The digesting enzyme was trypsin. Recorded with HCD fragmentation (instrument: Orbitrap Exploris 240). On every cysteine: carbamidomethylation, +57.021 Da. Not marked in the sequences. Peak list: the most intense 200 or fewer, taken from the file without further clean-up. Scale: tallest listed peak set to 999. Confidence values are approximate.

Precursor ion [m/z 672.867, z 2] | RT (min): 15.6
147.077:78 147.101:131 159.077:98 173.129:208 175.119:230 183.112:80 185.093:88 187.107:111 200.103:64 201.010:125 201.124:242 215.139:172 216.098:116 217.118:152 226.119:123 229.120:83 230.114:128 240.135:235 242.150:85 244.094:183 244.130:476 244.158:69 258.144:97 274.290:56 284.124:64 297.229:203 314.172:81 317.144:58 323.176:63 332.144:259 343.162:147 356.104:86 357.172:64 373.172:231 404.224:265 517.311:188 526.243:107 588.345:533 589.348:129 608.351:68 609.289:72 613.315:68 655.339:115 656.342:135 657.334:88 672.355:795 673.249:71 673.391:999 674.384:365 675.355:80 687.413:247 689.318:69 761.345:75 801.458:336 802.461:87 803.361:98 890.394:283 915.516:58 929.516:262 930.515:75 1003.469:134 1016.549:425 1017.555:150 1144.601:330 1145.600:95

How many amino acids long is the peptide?
14 amino acid residues.

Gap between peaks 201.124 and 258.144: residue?
Between the peaks lies a gap of 57.020, matching glycine (G), for which the residue mass is 57.021.

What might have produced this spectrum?
  VTGASQNVAISAAR 99%

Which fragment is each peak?
159.077 int(TG) | 173.129 a2 | 175.119 y1 | 183.112 b2-H2O | 201.124 b2 | 216.098 int(SQ) | 230.114 int(TGA) | 240.135 b3-H2O | 258.144 b3 | 317.144 int(TGAS) | 404.224 y4 | 517.311 y5 | 588.345 y6 | 589.348 y6 13C | 687.413 y7 | 801.458 y8 | 802.461 y8 13C | 929.516 y9 | 930.515 y9 13C | 1016.549 y10 | 1017.555 y10 13C | 1144.601 y12 | 1145.600 y12 13C